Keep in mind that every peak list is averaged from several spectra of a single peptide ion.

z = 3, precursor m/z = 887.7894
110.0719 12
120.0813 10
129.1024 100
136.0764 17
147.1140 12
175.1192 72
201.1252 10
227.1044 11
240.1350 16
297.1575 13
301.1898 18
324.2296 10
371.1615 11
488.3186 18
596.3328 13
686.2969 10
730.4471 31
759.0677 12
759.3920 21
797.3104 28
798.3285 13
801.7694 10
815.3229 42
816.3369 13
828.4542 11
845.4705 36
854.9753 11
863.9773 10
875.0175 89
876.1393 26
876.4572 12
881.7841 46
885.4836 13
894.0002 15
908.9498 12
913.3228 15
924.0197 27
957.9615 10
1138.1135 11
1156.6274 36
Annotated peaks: 875.0175 -> y15++ | 175.1192 -> y1 | 881.7841 -> precursor-H2O+++ | 1156.6274 -> y10 | 845.4705 -> y7 | 730.4471 -> y6 | 924.0197 -> y16-NH3++ | 759.3920 -> y19+++ iso1 | 488.3186 -> y4 | 913.3228 -> b7 | 759.0677 -> y19+++ | 908.9498 -> b15++ | 1138.1135 -> y19++ | 828.4542 -> y7-NH3 | 957.9615 -> b16-NH3++ | 120.0813 -> F immonium | 324.2296 -> PIL internal | 801.7694 -> y20+++ | 201.1252 -> TV internal
Matches:
* EEKPEFDPILLRPVDDLELTVR and a potassium ion in place of a proton (+37.956 Da), position not fixed by the fragments (90%)

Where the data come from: Sample: Escherichia coli. Ions fragmented via HCD.